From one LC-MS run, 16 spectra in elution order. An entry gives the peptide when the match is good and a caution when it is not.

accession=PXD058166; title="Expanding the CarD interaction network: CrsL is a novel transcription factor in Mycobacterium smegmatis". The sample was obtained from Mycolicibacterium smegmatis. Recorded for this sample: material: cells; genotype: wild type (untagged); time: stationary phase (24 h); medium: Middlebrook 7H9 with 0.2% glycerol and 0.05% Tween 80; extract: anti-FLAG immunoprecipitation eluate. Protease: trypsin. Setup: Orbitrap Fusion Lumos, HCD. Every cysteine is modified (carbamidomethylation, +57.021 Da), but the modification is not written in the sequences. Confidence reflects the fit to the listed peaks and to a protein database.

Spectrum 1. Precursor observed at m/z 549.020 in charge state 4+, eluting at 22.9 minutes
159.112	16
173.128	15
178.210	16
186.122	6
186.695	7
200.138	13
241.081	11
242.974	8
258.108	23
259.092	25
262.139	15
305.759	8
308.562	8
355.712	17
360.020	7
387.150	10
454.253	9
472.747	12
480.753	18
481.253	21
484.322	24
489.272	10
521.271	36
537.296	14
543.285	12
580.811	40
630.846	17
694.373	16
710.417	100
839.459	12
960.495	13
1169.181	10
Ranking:
1) SVTGEDVDMVSLGGPEAHHKK (toss-up)
Ion assignments: 159.112 is a2; 480.753 is y9++; 481.253 is y9++ M+1; 537.296 is y10++; 580.811 is y11++; 960.495 is y9

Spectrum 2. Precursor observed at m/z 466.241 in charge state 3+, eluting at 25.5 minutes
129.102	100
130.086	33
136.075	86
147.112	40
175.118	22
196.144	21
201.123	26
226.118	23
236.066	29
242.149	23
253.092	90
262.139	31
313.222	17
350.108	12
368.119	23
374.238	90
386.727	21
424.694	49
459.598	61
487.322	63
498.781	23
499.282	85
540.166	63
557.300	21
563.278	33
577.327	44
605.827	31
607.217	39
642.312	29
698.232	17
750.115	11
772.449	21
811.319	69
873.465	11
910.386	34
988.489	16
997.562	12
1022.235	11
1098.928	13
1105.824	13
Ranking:
1) LTGHDGDDVLGAVK (near certain)
Ion assignments: 129.102 is y1-H2O; 130.086 is y1-NH3; 147.112 is y1; 242.149 is int LGA; 374.238 is y4; 487.322 is y5; 563.278 is y11++; 642.312 is y13++; 811.319 is b8; 873.465 is y9; 910.386 is b9; 988.489 is y10

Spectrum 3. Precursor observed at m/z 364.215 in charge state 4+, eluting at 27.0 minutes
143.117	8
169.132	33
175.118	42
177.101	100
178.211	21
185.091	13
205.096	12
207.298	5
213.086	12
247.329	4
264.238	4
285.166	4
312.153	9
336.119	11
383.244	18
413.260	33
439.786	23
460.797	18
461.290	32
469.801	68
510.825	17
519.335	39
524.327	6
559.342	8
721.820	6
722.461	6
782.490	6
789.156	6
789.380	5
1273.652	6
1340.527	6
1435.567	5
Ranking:
1) GFDPVLGARPLRR (very likely)
Ion assignments: 175.118 is y1; 177.101 is a2; 185.091 is int DP-CO; 205.096 is b2; 213.086 is int DP; 285.166 is int GAR; 312.153 is int DPV; 413.260 is y7++; 461.290 is y8-NH3++; 469.801 is y8++; 510.825 is y9-NH3++; 519.335 is y9++; 524.327 is y4-NH3

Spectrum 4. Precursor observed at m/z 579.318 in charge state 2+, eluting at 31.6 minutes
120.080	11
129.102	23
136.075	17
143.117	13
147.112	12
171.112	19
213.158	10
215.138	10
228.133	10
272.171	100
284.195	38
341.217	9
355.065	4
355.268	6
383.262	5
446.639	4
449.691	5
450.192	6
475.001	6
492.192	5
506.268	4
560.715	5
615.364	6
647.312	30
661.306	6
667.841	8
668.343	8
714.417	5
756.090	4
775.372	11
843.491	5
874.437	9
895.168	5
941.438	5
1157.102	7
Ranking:
1) AVLVQPYDPR (near certain)
Ion assignments: 136.075 is Y immonium; 143.117 is a2; 171.112 is b2; 213.158 is int VL; 228.133 is int VQ; 272.171 is y2; 284.195 is b3; 341.217 is int LVQ; 355.268 is a4; 383.262 is b4; 647.312 is y5; 775.372 is y6; 874.437 is y7

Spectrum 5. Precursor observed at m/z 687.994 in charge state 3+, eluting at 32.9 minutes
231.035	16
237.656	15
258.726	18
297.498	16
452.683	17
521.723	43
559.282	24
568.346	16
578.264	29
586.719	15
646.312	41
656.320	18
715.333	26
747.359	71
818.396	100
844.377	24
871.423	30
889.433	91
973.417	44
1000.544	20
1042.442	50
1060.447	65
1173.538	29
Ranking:
1) [+42.0106]-TASDRAAEESIAATSDATPR (very likely)
Ion assignments: 521.723 is b10-H2O++; 559.282 is y5; 578.264 is b11-H2O++; 646.312 is y6; 715.333 is b7; 747.359 is y7; 818.396 is y8; 844.377 is b8; 871.423 is y9-H2O; 889.433 is y9; 973.417 is b9; 1042.442 is b10-H2O; 1060.447 is b10; 1173.538 is b11

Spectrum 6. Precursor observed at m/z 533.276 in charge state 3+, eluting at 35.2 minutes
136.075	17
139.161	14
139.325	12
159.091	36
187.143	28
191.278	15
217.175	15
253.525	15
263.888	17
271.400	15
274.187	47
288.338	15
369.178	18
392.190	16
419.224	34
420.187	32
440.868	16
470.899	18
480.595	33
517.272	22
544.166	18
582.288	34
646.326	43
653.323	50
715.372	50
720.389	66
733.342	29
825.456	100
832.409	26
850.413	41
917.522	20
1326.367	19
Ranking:
1) ARPYSAWLAYGQSK (very likely)
Ion assignments: 136.075 is Y immonium; 159.091 is W immonium; 419.224 is y4; 420.187 is int AYGQ; 582.288 is y5; 646.326 is b6; 653.323 is y6; 832.409 is b7

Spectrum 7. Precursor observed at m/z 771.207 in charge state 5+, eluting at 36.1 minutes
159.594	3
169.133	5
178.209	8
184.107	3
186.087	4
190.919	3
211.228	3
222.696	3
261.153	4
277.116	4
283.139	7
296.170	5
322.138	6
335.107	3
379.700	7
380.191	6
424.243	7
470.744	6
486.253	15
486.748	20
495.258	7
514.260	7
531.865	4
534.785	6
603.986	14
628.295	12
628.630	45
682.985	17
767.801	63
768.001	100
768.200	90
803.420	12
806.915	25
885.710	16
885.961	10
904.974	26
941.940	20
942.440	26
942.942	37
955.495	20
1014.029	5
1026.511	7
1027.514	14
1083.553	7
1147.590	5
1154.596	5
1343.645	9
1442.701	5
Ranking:
1) QGKPVEHVNPPQTFKIENPVAVVNTTSHSEAANALK (very likely)
Ion assignments: 186.087 is b2; 296.170 is b3-H2O; 379.700 is b7-H2O++; 380.191 is b7-NH3++; 470.744 is y9++; 486.253 is b9-H2O++; 486.748 is b9-NH3++; 495.258 is b9++; 514.260 is y10++; 534.785 is b10-H2O++; 767.801 is precursor-NH3^5; 768.001 is precursor-NH3^5 M+1; 768.200 is precursor-NH3^5 M+2; 803.420 is y8; 806.915 is y16++; 904.974 is y18++; 1014.029 is b18-NH3++; 1026.511 is y20++; 1027.514 is y10; 1147.590 is b21-NH3++; 1343.645 is y13; 1442.701 is y14

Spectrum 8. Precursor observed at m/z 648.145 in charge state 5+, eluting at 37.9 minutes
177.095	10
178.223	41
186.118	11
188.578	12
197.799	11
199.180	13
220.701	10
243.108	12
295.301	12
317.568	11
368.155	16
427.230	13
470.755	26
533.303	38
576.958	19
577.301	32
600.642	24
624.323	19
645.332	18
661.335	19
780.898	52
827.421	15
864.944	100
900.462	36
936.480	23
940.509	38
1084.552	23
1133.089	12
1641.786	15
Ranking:
1) LLKPNTSGELAGGQAAPAPHLEPVSHMWVTK (toss-up)
Ion assignments: 199.180 is a2; 243.108 is int GGQ; 470.755 is b9++; 533.303 is y4; 576.958 is y15+++; 600.642 is y16+++; 624.323 is y17+++; 645.332 is int PAPHLE; 780.898 is y13++; 864.944 is y15++; 900.462 is y16++; 940.509 is b9; 1084.552 is y9

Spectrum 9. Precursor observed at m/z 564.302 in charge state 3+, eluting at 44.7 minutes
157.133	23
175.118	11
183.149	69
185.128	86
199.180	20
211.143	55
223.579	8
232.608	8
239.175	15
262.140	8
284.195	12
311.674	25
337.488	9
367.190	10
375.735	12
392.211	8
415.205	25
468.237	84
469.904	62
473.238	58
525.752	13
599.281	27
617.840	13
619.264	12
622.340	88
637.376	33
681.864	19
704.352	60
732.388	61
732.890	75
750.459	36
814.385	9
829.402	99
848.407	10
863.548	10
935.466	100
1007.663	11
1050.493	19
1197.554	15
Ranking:
1) IAVPLFDPSEPGHVGR (very likely)
Ion assignments: 157.133 is a2; 175.118 is y1; 183.149 is int PL-CO; 185.128 is b2; 211.143 is int PL; 284.195 is b3; 311.674 is y6++; 367.190 is y7-H2O++; 468.237 is y9++; 469.904 is y13+++; 473.238 is int PLFD; 525.752 is y10++; 599.281 is y11++; 622.340 is y6; 704.352 is y13++; 935.466 is y9; 1050.493 is y10; 1197.554 is y11

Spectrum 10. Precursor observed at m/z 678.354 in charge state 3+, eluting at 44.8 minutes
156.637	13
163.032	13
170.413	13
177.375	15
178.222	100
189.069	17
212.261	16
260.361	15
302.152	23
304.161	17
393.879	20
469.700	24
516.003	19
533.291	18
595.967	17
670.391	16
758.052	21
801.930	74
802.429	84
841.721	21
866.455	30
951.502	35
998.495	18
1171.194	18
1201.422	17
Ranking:
1) MGIEPALREQGYDITAIR (toss-up)
Ion assignments: 189.069 is b2; 302.152 is b3; 670.391 is y6-H2O; 801.930 is y14++; 802.429 is y14++ M+1; 866.455 is y15++; 951.502 is y17++

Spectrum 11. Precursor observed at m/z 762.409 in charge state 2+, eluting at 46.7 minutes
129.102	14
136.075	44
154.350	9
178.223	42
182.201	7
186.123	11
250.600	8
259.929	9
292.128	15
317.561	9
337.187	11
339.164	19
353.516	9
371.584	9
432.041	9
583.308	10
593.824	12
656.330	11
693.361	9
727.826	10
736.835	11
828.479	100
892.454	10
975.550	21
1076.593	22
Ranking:
1) VGYQTFPSGDLIVK (toss-up)
Ion assignments: 129.102 is a2; 136.075 is Y immonium; 292.128 is int YQ; 583.308 is int PSGDLI; 593.824 is y11-H2O++; 828.479 is y8; 975.550 is y9; 1076.593 is y10

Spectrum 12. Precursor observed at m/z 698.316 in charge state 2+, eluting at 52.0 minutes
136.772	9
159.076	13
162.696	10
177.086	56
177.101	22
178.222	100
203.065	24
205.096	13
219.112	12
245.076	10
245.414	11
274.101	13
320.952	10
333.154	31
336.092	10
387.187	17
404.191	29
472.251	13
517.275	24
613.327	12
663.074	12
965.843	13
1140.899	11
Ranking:
1) GFQALTDEELDSA (very likely)
Ion assignments: 159.076 is y2-H2O; 177.086 is y2; 177.101 is a2; 203.065 is int DS; 205.096 is b2; 245.076 is int DE; 274.101 is y3-H2O; 333.154 is b3; 387.187 is y4-H2O; 404.191 is b4; 517.275 is b5

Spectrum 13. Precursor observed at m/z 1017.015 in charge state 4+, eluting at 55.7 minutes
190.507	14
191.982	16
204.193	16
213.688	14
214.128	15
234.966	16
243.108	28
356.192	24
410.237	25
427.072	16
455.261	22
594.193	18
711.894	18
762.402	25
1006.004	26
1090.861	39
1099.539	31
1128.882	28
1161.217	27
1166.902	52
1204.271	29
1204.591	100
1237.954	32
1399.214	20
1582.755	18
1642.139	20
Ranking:
1) LGGQVLNLSGTDDASKQALADASERYTAAASQIDQATTVK (toss-up)
Ion assignments: 243.108 is int GGQ; 356.192 is b4; 455.261 is b5; 762.402 is y7; 1006.004 is y19++; 1090.861 is y32+++; 1204.271 is y35+++

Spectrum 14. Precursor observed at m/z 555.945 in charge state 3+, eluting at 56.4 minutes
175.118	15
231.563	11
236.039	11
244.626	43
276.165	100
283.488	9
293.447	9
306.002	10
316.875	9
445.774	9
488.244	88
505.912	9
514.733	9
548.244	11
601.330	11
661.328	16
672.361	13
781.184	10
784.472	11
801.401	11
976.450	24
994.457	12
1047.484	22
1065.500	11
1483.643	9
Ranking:
1) EDLAHLWEALPDTR (very likely)
Ion assignments: 175.118 is y1; 244.626 is y4++; 276.165 is y2; 488.244 is y4; 548.244 is b5-H2O; 601.330 is y5; 661.328 is b6-H2O; 672.361 is y6; 801.401 is y7; 976.450 is b8-H2O; 994.457 is b8; 1047.484 is b9-H2O; 1065.500 is b9

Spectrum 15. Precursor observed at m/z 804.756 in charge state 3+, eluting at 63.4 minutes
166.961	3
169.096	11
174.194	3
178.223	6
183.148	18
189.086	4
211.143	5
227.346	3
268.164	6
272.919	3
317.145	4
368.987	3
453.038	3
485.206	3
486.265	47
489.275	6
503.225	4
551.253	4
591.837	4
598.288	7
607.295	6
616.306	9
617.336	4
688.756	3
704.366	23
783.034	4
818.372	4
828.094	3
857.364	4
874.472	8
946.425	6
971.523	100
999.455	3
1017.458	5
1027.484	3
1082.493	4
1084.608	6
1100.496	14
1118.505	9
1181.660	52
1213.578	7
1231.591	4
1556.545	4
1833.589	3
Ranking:
1) TSGAWLSDGAATLPLPAVSQLNSR (near certain)
Ion assignments: 169.096 is int PA; 183.148 is int LP-CO; 189.086 is b2; 211.143 is int LP; 268.164 is int PAV; 317.145 is b4; 486.265 is y9++; 489.275 is y4; 503.225 is b5; 616.306 is b6; 617.336 is y5; 704.366 is y6; 818.372 is b8; 874.472 is y8; 946.425 is b10; 971.523 is y9; 999.455 is b11-H2O; 1017.458 is b11; 1084.608 is y10; 1100.496 is b12-H2O; 1118.505 is b12; 1181.660 is y11; 1213.578 is b13-H2O; 1231.591 is b13

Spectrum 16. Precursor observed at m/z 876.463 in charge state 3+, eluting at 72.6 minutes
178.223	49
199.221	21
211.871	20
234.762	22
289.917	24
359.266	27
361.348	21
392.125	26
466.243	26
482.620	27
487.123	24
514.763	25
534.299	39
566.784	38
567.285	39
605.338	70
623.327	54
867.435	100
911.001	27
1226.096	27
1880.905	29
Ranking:
1) AGVDKQQYLELLTSTLFDAPVYR (toss-up)
Ion assignments: 534.299 is y4; 566.784 is b10++; 567.285 is b10++ M+1; 605.338 is y5; 623.327 is b11++; 867.435 is y7